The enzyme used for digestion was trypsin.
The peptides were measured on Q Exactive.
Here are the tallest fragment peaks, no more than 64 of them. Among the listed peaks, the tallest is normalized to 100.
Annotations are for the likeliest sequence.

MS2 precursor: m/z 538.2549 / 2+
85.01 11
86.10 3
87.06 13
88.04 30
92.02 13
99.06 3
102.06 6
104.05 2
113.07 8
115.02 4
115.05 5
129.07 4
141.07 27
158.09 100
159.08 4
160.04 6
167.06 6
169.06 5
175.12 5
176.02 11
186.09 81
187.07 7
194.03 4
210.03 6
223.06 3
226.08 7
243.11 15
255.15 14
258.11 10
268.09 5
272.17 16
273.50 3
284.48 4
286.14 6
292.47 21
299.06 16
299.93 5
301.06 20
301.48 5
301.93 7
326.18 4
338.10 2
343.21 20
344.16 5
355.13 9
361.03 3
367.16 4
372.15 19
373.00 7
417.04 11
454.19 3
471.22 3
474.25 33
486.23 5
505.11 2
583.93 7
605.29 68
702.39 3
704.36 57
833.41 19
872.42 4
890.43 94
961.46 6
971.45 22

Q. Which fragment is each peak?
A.
m/z 175.12: y1 +R
m/z 272.17: y2 +P
m/z 343.21: y3 +A
m/z 474.25: y4 +M
m/z 605.29: y5 +M
m/z 704.36: y6 +V
m/z 833.41: y7 +E
m/z 890.43: y8 +G
m/z 961.46: y9 +A
m/z 186.09: b2 +NA
m/z 243.11: b3 +G
m/z 372.15: b4 +E
m/z 471.22: b5 +V
m/z 255.15: y2-NH3
m/z 326.18: y3-NH3
m/z 872.42: y8-H2O
m/z 169.06: b2-NH3
m/z 226.08: b3-NH3
m/z 355.13: b4-NH3
m/z 454.19: b5-NH3
m/z 87.06: a1
m/z 158.09: a2
m/z 344.16: a4
m/z 129.07: internal AG
m/z 159.08: internal GE-CO
m/z 187.07: internal GE
m/z 258.11: internal AGE
m/z 286.14: internal GEV
m/z 102.06: imm(E)
m/z 104.05: imm(M)

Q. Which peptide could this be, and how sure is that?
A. NAGEVMMAPR, confident

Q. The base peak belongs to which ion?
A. The identity of the m/z 158.09 peak is a2: the first 2 residues (NA), charge 1+, minus CO.

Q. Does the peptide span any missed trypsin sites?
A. No site was missed.

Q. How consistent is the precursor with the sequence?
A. Computed m/z 538.2548, giving +0.2 ppm error.